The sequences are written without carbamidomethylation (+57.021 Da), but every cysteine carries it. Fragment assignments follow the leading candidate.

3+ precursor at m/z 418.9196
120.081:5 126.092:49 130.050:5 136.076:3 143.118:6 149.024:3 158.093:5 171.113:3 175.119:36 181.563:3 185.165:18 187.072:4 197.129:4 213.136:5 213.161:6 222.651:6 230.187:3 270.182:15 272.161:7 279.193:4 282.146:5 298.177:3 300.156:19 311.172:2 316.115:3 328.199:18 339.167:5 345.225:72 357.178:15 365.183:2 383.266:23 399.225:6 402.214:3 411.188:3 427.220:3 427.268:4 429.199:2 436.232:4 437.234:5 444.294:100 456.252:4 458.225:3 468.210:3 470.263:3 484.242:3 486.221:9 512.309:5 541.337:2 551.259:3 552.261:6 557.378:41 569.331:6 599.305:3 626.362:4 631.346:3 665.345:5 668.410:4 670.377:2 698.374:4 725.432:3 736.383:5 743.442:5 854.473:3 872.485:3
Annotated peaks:
175.119  y1
345.225  y2
444.294  y3
222.651  y3++
557.378  y4
279.193  y4++
743.442  y6
872.485  y7
213.161  b2
383.266  b3
512.309  b4
569.331  b5
698.374  b6
158.093  y1-NH3
328.199  y2-NH3
427.268  y3-NH3
668.410  y5-H2O
725.432  y6-H2O
854.473  y7-H2O
185.165  a2
541.337  a5
670.377  a6
187.072  int(EG)
270.182  int(VK(+42.01))
272.161  int(K(+42.01)E-CO)
282.146  int(K(+42.01)E-H2O)
300.156  int(K(+42.01)E)
316.115  int(EGE)
339.167  int(K(+42.01)EG-H2O)
357.178  int(K(+42.01)EG)
399.225  int(VK(+42.01)E)
429.199  int(EGEL)
486.221  int(K(+42.01)EGE)
126.092  imm K(ac)-NH3
143.118  imm K(ac)
Top hit: LVK(+42.01)EGELVK(+42.01)R, probability 90%
Chemical formula: C56H99N15O17
Error: +2.1 ppm
Explained intensity: 83%
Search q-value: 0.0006
Taxon: Saccharomyces cerevisiae

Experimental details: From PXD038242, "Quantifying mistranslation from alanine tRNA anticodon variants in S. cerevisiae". Source organism: Saccharomyces cerevisiae. Sample details: material: cells; medium: medium lacking leucine and uracil. Digestion: trypsin. Precursors were fragmented using HCD; instrument: Orbitrap Eclipse.